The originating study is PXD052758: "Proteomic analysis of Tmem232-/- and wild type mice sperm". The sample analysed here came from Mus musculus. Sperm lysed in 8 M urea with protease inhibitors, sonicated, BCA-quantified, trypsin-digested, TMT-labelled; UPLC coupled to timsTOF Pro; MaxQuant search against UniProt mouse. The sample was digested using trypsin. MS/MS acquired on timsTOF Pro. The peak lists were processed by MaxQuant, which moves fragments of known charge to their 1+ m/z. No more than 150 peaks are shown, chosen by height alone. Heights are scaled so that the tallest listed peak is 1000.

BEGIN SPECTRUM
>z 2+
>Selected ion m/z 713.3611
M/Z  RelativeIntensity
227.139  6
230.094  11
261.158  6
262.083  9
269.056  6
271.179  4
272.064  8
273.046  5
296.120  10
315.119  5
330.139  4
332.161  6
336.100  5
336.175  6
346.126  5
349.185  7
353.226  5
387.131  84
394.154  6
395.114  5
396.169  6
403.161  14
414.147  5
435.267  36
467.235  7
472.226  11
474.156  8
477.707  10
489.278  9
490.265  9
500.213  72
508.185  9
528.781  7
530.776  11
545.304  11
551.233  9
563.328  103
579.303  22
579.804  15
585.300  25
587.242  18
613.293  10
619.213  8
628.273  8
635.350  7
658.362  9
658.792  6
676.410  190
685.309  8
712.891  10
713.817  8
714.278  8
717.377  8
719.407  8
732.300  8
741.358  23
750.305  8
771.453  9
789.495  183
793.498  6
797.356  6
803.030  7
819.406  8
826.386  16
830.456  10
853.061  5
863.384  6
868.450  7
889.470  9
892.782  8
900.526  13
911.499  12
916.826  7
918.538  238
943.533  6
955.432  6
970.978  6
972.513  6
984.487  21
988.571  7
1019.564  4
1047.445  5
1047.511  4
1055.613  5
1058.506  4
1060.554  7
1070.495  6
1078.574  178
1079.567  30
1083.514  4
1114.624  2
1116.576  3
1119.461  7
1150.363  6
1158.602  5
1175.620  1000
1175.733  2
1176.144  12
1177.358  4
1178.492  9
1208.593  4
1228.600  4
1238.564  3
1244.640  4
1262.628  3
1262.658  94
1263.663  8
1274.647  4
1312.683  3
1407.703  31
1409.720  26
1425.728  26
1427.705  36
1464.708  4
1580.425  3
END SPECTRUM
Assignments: 435.267 (y3), 563.328 (y4), 676.410 (y5), 789.495 (y6), 918.538 (y7), 1078.574 (y8), 1175.620 (y9), 1262.658 (y10), 508.185 (b4), 750.305 (b6), 271.179 (y2-17), 900.526 (y7-18), 1060.554 (y8-18), 530.776 (y8-18(2+)), 1158.602 (y9-17), 579.303 (y9-18(2+)), 1244.640 (y10-18), 619.213 (b5-18), 732.300 (b6-18), 261.158 (int. FL), 387.131 (int. PC[Carbamidomethyl]E), 403.161 (int. C[Carbamidomethyl]EL), 500.213 (int. PC[Carbamidomethyl]EL), 741.358 (int. PC[Carbamidomethyl]ELIQ), 579.804 (y9-18(2+) isotope), 1263.663 (y10 isotope)
Best candidate: YSPC[Carbamidomethyl]ELIQFLR (confident)
PTMs: carbamidomethylation on C4
Elemental formula: C65H100N16O18S
Monoisotopic mass: 1424.7122 Da
Cleavages seen: 8 of 10
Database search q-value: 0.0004
Protein match: Collagen alpha-5(VI) chain (Col6a5, A6H584)
Taxon: Mus musculus
Precursor neutral mass: 1424.708 Da
Specificity: one end was not made by the enzyme
Stretches of unproven order: F9-R11